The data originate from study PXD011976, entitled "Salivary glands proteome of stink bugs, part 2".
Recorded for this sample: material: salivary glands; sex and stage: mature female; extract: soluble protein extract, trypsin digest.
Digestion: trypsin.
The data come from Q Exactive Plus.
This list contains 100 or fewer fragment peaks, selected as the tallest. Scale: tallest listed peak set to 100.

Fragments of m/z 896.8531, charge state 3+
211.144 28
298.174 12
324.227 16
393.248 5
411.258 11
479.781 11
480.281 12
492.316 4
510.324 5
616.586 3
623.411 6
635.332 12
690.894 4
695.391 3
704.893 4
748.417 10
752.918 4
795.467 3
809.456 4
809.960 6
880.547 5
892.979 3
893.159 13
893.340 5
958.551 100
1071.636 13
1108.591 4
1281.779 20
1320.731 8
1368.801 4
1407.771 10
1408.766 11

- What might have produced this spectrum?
  LPLSVIKEPDEVSPLLPLISSSINK - 99%

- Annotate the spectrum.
  y9 958.55
b2 211.14
y12 1281.78
b3 324.23
y10 1071.64
internal-PLS 298.17
y6 635.33
y9++ 13C 480.28
b13 13C 1408.77
y9++ 479.78
b4 411.26
y7 748.42
b13 1407.77
b12 1320.73
b15++ 13C 809.96
b6 623.41
b5 510.32
b4-H2O 393.25
b8 880.55
b14++ 752.92
b15++ 809.46
b5-H2O 492.32
y13 1368.80
b13-H2O++ 695.39

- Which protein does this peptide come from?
  TIP41-like protein (NEZAVI_LOCUS9305, A0A9P0HDI0), residues 240 to 264.

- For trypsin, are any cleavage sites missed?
  1 missed, following K7.